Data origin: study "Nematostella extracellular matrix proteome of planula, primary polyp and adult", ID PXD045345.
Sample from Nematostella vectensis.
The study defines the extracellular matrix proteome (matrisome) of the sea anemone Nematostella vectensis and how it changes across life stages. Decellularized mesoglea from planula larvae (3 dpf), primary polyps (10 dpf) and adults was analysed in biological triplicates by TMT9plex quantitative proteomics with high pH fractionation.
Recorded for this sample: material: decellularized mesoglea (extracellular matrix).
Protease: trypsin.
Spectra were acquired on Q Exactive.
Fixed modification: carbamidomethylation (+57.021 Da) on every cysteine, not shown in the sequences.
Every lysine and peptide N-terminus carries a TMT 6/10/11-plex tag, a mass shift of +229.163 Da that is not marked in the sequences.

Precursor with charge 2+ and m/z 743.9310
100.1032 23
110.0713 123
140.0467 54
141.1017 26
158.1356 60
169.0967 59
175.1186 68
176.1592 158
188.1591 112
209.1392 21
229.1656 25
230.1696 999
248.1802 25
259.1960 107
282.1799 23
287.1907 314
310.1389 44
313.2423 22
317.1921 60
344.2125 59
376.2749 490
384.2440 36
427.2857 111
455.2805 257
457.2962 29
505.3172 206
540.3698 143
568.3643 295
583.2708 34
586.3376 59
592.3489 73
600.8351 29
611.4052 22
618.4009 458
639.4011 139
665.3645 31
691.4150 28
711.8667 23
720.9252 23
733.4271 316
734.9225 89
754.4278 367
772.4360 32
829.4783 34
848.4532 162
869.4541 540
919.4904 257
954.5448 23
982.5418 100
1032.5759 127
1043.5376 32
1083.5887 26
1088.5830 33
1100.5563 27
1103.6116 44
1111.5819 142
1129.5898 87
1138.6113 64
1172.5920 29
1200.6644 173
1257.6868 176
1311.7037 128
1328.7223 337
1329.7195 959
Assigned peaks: 376.27: y1, 505.32: y2, 618.40: y3, 733.43: y4, 848.45: y5, 919.49: y6, 1032.58: y7, 1103.61: y8, 1200.66: y9, 600.84: y9++, 287.19: b1, 384.24: b2, 455.28: b3, 568.36: b4, 639.40: b5, 754.43: b6, 869.45: b7, 982.54: b8, 1111.58: b9, 259.20: a1, 427.29: a3, 540.37: a4, 611.41: a5, 954.54: a8, 1083.59: a9, 734.92: parent-H2O++, 141.10: int. PA-CO, 169.10: int. PA, 282.18: int. PAL, 583.27: int. PALADD, 230.17: cleaved tag
Best match: GPALADDIEK, probability 99%
Formula: C60[13C]8H113N13[15N]2O21 | Intensity explained: 67% | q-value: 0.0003 | Organism: Nematostella vectensis | Measured neutral mass: 1485.847 Da | Stretches of unproven order: none